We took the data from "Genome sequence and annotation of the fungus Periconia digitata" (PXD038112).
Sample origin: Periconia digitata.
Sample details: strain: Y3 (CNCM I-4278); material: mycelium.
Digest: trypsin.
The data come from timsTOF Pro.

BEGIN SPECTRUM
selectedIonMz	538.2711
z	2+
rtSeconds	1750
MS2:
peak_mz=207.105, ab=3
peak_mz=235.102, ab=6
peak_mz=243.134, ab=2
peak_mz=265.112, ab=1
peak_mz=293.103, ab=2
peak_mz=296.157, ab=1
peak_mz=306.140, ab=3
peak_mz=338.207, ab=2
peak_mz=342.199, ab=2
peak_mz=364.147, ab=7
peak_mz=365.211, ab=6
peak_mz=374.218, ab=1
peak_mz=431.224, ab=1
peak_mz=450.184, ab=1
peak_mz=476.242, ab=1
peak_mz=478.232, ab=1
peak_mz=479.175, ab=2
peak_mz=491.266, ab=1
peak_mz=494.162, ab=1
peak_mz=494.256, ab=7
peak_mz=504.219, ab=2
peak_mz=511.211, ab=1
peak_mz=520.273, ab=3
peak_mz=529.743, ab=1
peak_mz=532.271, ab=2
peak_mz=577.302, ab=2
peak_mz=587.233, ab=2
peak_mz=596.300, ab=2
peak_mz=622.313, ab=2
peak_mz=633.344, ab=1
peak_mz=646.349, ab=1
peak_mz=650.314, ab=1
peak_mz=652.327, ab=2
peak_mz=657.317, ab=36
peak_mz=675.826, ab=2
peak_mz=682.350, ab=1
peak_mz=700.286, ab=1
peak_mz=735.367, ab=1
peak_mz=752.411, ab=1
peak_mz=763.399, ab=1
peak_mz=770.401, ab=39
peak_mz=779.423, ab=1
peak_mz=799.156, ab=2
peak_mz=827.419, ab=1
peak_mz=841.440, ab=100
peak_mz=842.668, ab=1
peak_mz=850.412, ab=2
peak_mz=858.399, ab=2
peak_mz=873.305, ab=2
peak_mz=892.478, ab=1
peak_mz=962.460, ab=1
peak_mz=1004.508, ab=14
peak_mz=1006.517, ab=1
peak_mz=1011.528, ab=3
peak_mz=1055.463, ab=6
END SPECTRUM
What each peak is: y3 365.211, y4 494.256, y5 657.317, y6 770.401, y7 841.440, y8 1004.508, b2 235.102, b3 306.140, y4-18 476.242, internal-YEA 364.147, internal-YEAF 511.211
First choice: AYALYEAFK (0.99)
Calculated monoisotopic mass: 1074.5386 Da
Precursor error: -10.2 ppm
Intensity explained: 74%
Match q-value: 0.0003
Protein: Glutamate pyruvate transaminase (PDIGIT_LOCUS4689, A0A9W4U9Q5)
Position in protein: 384-392
Precursor neutral mass: 1074.528 Da